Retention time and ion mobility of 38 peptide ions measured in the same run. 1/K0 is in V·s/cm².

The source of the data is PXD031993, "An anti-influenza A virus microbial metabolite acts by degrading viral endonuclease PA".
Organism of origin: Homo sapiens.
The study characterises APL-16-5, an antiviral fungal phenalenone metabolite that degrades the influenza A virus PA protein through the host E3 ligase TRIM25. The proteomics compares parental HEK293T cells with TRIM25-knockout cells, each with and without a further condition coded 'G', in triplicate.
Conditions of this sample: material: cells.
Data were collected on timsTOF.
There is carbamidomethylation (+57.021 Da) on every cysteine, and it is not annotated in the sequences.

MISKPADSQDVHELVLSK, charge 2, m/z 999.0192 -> 1/K0 1.199, RT 31.7 min
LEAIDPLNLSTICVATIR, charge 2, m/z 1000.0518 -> 1/K0 1.184, RT 82.5 min
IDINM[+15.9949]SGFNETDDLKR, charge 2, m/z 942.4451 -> 1/K0 1.144, RT 36.3 min
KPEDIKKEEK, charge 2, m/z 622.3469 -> 1/K0 0.935, RT 3.0 min
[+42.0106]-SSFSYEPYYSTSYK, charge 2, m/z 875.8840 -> 1/K0 1.148, RT 56.8 min
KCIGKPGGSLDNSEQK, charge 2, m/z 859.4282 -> 1/K0 1.070, RT 7.2 min
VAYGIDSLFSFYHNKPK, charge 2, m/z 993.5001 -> 1/K0 1.297, RT 64.2 min
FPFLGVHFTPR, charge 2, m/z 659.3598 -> 1/K0 0.982, RT 62.7 min
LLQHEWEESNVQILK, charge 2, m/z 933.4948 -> 1/K0 1.177, RT 46.9 min
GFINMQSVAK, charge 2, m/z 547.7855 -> 1/K0 0.862, RT 40.2 min
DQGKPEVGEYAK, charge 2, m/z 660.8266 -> 1/K0 0.961, RT 11.3 min
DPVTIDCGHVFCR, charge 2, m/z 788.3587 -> 1/K0 1.058, RT 37.1 min
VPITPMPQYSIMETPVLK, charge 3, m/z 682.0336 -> 1/K0 0.928, RT 78.6 min
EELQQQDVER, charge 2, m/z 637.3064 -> 1/K0 0.922, RT 11.5 min
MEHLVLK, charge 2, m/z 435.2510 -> 1/K0 0.790, RT 19.0 min
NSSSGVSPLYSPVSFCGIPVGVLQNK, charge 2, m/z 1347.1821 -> 1/K0 1.353, RT 80.8 min
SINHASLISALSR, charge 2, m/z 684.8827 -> 1/K0 0.986, RT 39.8 min
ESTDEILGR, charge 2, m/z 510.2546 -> 1/K0 0.835, RT 23.4 min
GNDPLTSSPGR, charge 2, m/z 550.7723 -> 1/K0 0.867, RT 14.8 min
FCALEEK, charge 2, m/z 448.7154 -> 1/K0 0.820, RT 18.8 min
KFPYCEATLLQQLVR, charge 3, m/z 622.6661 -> 1/K0 0.925, RT 71.9 min
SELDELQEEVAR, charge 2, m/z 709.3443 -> 1/K0 0.986, RT 46.7 min
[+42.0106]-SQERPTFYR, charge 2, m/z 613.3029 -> 1/K0 0.942, RT 23.8 min
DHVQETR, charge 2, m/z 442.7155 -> 1/K0 0.792, RT 2.0 min
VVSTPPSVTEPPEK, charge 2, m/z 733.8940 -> 1/K0 1.033, RT 24.8 min
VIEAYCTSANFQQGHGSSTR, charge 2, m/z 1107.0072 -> 1/K0 1.271, RT 24.6 min
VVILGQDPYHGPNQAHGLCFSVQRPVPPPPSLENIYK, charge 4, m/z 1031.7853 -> 1/K0 1.159, RT 64.3 min
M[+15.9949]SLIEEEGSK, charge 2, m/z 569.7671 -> 1/K0 0.879, RT 17.4 min
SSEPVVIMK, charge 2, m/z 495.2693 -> 1/K0 0.831, RT 28.8 min
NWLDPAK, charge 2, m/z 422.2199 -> 1/K0 0.781, RT 33.4 min
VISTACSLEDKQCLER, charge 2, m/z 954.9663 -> 1/K0 1.204, RT 25.5 min
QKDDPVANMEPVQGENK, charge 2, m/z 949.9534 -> 1/K0 1.139, RT 22.0 min
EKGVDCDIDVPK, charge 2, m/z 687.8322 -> 1/K0 0.979, RT 20.9 min
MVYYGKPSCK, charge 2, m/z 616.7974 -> 1/K0 0.937, RT 11.6 min
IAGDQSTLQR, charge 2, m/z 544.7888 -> 1/K0 0.850, RT 10.4 min
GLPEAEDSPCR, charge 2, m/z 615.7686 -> 1/K0 0.910, RT 16.6 min
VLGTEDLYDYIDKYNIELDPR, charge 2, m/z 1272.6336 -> 1/K0 1.316, RT 79.8 min
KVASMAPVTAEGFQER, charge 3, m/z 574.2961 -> 1/K0 0.853, RT 31.7 min